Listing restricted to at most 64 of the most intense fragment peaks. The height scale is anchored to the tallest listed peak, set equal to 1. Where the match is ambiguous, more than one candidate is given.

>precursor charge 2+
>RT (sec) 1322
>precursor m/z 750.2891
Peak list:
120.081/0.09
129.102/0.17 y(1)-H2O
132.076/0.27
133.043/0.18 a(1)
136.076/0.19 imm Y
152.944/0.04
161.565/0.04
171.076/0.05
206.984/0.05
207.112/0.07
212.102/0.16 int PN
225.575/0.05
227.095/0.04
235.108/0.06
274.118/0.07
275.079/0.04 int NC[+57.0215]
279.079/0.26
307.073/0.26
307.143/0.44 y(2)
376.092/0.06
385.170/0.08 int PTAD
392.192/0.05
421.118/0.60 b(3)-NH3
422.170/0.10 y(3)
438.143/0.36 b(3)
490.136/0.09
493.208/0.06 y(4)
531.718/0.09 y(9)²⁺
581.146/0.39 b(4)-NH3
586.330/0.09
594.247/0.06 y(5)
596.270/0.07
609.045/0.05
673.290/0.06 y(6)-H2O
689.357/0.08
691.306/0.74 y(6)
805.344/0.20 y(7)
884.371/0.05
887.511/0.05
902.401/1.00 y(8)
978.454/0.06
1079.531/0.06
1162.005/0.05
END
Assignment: C[+57.0215]YNC[+57.0215]PNPTADC[+57.0215]K (firm)
Monoisotopic mass: 1498.5639 Da; Mass error: -0.2 ppm; Bond coverage: 8 of 11; Neutral mass: 1498.564 Da

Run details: Taxonomy: Homo sapiens. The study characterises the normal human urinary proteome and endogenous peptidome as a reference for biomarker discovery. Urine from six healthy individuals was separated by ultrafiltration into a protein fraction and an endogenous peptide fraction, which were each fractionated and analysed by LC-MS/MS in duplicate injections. Sample conditions: material: urine; clinical group: healthy; extract: protein fraction (ultrafiltration retentate, digested); fraction: fraction 3-5; method: LC-MS/MS, Q Exactive. The method of fragmentation was HCD.